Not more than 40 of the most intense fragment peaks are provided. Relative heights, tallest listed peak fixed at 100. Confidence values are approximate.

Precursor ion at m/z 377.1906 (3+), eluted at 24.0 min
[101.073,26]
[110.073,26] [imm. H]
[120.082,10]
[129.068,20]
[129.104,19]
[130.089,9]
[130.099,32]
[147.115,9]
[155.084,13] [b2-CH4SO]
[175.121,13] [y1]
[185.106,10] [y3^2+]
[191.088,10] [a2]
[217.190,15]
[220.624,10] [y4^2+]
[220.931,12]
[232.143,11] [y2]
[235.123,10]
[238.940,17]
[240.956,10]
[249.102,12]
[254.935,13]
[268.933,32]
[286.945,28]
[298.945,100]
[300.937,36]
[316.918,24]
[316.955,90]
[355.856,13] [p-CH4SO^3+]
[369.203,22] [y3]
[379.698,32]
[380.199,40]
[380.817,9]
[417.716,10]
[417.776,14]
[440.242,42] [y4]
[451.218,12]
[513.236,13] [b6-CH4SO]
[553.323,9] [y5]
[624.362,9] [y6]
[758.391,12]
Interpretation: M[Oxidation]ATDAAIAHGR
Assignment confidence: high, 99%
Runners-up: none
Modifications: oxidation on M1
Chemical formula: C45H76N16O16S
Bond coverage: 6 of 10
Order not fixed by the main ion series: M1-A5

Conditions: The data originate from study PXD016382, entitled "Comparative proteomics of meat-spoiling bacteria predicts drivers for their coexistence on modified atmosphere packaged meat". Sample details: material: bacterial cells; medium: meat simulation medium; time: exponential growth phase. Proteins were digested with trypsin. Instrument = Q Exactive HF-X; fragmentation = HCD.